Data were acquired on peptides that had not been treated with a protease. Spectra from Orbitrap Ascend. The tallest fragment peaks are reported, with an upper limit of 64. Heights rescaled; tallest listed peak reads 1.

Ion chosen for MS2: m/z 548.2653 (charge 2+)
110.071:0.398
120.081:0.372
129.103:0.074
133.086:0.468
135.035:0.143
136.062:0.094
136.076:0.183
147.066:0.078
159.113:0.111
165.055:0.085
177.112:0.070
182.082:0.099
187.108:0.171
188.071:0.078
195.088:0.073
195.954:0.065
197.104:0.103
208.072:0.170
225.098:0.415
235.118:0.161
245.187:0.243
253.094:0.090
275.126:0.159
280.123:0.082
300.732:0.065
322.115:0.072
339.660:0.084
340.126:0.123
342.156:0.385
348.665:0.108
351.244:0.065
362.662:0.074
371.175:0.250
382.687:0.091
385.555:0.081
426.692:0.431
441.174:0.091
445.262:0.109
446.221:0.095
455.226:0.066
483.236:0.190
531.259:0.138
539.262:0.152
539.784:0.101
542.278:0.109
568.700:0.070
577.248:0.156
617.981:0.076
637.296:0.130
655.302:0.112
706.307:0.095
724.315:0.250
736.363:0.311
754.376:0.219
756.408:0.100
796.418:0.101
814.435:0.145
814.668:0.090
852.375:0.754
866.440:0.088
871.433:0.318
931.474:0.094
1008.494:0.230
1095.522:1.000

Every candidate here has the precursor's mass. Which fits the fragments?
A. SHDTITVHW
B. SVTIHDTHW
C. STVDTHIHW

Answer: A
Matches (b and y ions) = 11 for A, 5 for B and 4 for C.

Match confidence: 0.99
Fragment matches:
342.16 → y2+ +HW
542.28 → y4+ +TV
756.41 → y6+ +TI
871.43 → y7+ +D
1008.49 → y8+ +H
225.10 → b2+ +SH
340.13 → b3+ +D
441.17 → b4+ +T
655.30 → b6+ +IT
754.38 → b7+ +V
446.22 → b8++ +H
322.12 → b3-H2O+
637.30 → b6-H2O+
736.36 → b7-H2O+
197.10 → a2+
539.26 → p-H2O++
1095.52 → p+
110.07 → immonium H